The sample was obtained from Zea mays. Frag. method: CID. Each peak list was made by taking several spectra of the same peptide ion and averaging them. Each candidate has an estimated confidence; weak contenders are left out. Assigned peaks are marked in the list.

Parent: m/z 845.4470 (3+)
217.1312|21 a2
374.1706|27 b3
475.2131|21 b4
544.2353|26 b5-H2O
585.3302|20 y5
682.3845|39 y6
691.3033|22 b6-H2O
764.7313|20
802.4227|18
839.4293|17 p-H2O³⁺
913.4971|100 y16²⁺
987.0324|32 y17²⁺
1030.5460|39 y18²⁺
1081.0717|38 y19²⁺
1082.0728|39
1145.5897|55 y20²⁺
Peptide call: MLETSFPGIHVILHNYPPPFPK
Estimated probability: 90%
Also possible: none close
Mods: none; Residues the ladder does not order: M1-L2, P7-Y16, P18-K22